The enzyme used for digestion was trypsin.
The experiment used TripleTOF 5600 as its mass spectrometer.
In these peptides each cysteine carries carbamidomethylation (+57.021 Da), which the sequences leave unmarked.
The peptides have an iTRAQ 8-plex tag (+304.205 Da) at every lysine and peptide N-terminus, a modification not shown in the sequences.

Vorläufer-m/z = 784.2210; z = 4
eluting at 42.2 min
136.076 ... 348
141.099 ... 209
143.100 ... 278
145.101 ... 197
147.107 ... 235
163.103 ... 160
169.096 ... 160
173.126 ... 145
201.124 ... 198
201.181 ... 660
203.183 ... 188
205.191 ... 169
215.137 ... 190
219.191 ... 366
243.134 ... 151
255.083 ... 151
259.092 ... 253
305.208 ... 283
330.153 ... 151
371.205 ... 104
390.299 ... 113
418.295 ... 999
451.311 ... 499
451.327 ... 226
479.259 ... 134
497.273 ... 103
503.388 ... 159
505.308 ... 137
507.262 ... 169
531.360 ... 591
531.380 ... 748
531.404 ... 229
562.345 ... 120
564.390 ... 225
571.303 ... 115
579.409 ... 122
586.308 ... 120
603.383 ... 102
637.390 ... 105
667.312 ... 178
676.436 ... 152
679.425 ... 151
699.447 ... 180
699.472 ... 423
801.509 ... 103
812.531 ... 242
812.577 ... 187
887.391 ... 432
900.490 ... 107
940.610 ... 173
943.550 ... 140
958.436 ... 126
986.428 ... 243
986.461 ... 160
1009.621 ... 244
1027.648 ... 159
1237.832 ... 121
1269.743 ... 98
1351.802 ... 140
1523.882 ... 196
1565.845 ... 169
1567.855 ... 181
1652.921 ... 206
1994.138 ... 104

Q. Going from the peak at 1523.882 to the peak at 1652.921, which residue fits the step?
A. Gap of 129.039 observed, consistent with residue mass 129.043 for glutamate (E).

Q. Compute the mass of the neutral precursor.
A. 3132.855 Da, obtained as 4 × (m/z − 1.00728).

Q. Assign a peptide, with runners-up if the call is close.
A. LIPAIQSIEIVEGN[Deamidated]GGPGTVKK (90%)

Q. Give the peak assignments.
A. 418.30 [b1+], 531.38 [b2+], 451.31 [y1+], 699.47 [b4+], 1009.62 [b7-H2O+], 1652.92 [y11+], 1523.88 [y10+], 940.61 [b6+], 503.39 [a2+], 1027.65 [b7+], 676.44 [y8++], 1237.83 [y6+], 390.30 [a1+], 1994.14 [b17+], 497.27 [internal PAIQS]

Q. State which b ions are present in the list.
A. b1, b2, b4, b6, b7 and b17.

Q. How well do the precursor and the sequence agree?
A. Theoretical m/z 784.2204; mass error +0.7 ppm.

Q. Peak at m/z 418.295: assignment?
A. m/z 418.295 is b1+: the first residue (L), charge 1+.

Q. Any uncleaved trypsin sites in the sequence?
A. 1, on the C-terminal side of K21.